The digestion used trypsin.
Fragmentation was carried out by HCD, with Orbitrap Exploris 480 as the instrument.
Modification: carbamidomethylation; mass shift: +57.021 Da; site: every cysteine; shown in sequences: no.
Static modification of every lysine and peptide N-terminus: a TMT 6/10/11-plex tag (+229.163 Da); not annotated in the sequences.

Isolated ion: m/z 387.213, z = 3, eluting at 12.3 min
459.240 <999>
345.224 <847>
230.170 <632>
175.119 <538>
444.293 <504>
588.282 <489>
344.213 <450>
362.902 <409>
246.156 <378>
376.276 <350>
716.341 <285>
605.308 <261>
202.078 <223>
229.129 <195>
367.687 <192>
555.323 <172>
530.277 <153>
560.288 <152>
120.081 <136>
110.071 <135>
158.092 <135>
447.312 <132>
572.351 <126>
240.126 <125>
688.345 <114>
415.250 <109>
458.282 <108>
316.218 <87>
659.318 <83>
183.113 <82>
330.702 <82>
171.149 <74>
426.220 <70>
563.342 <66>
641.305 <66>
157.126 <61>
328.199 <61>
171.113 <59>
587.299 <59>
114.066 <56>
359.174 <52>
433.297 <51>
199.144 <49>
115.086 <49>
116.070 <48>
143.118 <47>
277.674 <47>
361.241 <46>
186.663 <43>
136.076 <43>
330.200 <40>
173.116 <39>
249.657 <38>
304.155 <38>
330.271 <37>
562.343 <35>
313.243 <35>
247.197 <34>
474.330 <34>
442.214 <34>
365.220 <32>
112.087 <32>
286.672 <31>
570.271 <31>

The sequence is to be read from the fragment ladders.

The precursor, m/z 387.213 with charge state 3+, has neutral mass 1158.617 Da.

y ions: C-terminus first, starting mass water plus a proton (19.018):
y1 175.119: +156.101 = R
y2 246.156: +71.037 = A
y3 345.224: +99.068 = V
y4 444.293: +99.069 = V
y5 572.351: +128.058 = Q
Last y ion to whole peptide (MH+): 587.27 = a gap, left open

The b series goes from the N-terminus, and its starting value is a proton (1.007):
b1 344.213: +343.206 = N with the terminal +229.16
b2 459.240: +115.027 = D
b3 588.282: +129.042 = E
b4 716.341: +128.059 = Q

Match = NDEQVVAR, mass (calc.) = 1158.620 Da.

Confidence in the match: 0.99
Marked peaks: 112.087 is imm. R-NH3, 143.118 is internal VA-CO, 158.092 is y1-NH3+, 171.113 is internal VA, 171.149 is internal VV-CO, 173.116 is y3++, 175.119 is y1+, 199.144 is internal VV, 229.129 is y2-NH3+, 230.170 is cleaved tag, 246.156 is y2+, 316.218 is a1+, 328.199 is y3-NH3+, 344.213 is b1+, 345.224 is y3+, 442.214 is b2-NH3+, 444.293 is y4+, 459.240 is b2+, 555.323 is y5-NH3+, 560.288 is a3+, 570.271 is b3-H2O+, 572.351 is y5+, 588.282 is b3+, 688.345 is a4+, 716.341 is b4+